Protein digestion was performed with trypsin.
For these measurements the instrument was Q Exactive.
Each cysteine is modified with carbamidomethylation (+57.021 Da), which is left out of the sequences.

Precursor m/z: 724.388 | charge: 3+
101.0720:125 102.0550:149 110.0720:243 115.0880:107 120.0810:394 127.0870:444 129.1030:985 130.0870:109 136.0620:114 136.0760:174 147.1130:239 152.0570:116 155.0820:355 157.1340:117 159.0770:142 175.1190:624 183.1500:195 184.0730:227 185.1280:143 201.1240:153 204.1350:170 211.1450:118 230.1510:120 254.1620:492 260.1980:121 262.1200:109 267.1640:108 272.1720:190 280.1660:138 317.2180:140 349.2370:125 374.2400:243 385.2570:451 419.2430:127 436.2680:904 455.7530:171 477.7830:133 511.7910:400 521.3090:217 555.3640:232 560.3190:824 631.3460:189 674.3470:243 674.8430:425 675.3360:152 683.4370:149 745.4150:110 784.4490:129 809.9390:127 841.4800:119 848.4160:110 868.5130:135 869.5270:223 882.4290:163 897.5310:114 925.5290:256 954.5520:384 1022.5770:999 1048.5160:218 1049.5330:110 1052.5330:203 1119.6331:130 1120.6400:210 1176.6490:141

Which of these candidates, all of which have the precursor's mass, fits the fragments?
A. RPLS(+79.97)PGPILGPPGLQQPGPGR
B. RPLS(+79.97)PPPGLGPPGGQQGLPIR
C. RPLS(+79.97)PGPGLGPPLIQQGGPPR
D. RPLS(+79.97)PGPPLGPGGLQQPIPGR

It's B: RPLS(+79.97)PPPGLGPPGGQQGLPIR. A count of matched b and y ions gives 2 for A, 13 for B, 3 for C and 9 for D.

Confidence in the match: 99%
Identified fragments:
* 101.0720 = imm Q
* 127.0870 = int. PG-CO
* 155.0820 = int. PG
* 175.1190 = y1
* 183.1500 = int. PL-CO
* 211.1450 = int. PL
* 254.1620 = b2
* 267.1640 = b5-H3PO4 2+
* 349.2370 = b3-H2O
* 385.2570 = y3
* 436.2680 = b4-H3PO4
* 477.7830 = b10-H3PO4 2+
* 511.7910 = y10 2+
* 555.3640 = y5
* 560.3190 = y11 2+
* 784.4490 = b8-H3PO4
* 868.5130 = y8
* 882.4290 = b8
* 897.5310 = b9-H3PO4
* 925.5290 = y9
* 954.5520 = b10-H3PO4
* 1022.5770 = y10
* 1052.5330 = b10
* 1119.6331 = y11
* 1176.6490 = y12